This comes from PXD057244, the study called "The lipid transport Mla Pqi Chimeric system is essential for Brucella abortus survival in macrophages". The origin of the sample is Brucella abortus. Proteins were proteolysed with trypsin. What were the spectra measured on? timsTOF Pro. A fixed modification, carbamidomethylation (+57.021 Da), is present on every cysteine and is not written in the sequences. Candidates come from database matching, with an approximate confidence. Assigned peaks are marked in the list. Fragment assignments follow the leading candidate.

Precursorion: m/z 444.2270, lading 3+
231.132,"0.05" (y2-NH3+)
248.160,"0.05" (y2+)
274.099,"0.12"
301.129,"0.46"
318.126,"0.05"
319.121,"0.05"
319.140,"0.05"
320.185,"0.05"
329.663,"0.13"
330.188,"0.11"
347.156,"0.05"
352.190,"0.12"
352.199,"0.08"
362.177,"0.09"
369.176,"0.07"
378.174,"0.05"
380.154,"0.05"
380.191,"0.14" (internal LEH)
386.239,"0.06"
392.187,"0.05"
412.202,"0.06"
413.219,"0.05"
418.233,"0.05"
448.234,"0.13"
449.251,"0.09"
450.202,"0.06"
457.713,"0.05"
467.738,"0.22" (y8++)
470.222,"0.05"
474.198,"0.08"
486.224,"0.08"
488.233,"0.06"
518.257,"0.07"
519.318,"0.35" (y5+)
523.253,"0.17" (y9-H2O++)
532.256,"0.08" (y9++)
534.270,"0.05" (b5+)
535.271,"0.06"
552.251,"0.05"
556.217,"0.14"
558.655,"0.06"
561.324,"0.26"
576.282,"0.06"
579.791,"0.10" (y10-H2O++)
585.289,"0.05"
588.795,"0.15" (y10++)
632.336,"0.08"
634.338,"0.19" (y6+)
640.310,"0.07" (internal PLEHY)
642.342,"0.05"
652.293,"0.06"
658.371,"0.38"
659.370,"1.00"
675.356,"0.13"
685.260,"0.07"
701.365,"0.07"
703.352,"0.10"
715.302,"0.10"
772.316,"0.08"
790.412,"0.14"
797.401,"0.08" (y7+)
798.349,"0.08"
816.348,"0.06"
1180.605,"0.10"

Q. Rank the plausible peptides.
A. GPLEHYN[+0.9840]GTITK (99%)

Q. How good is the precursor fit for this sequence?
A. That is an error of +2.0 ppm, since the calculated m/z is 444.2261.